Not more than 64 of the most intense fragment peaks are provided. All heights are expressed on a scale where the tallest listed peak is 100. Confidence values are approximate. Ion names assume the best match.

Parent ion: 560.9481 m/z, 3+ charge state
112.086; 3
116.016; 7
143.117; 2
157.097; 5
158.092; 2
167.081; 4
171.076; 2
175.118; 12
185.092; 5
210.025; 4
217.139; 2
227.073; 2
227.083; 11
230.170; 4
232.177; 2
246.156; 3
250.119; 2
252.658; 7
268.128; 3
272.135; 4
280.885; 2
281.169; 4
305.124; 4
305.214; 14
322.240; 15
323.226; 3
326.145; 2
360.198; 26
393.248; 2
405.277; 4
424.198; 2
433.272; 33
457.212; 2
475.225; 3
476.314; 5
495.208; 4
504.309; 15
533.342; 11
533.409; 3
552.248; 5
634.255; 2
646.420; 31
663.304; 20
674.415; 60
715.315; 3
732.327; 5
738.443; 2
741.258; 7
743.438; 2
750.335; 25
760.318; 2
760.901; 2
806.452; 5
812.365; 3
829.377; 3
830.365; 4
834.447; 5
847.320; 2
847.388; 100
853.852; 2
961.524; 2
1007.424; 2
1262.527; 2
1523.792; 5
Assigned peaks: 112.086 = immonium R-NH3; 157.097 = int. PS-CO; 158.092 = y1-NH3; 167.081 = int. PS-H2O; 175.118 = y1; 185.092 = int. PS; 272.135 = y2-NH3; 305.214 = intact tag; 360.198 = y3; 405.277 = a1; 424.198 = y8^2; 433.272 = b1; 457.212 = y4-H2O; 475.225 = y4; 476.314 = a2; 495.208 = y9-H2O^2; 504.309 = b2; 646.420 = a4; 663.304 = y6; 674.415 = b4; 732.327 = y7-H2O; 750.335 = y7; 806.452 = a5; 829.377 = y8-H2O; 830.365 = y8-NH3; 834.447 = b5; 847.388 = y8; 1007.424 = y9
Candidate: [+304.2071]-QAGLC[+57.0215]PSTSDANR 0.99
Mods: a TMTpro tag on the N-terminus and carbamidomethylation on C5
Chemical formula: C61[13C]7H114N20[15N]2O25S
Mass error: +0.2 ppm
Bonds covered: 9 of 12
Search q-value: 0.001
Order taken from the database: G3-L4, T8-S9, A11-N12

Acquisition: Proteins were subjected to digestion with trypsin. Acquired on Orbitrap Exploris 480. Where isotope peaks gave a fragment's charge, it was converted to its singly charged m/z.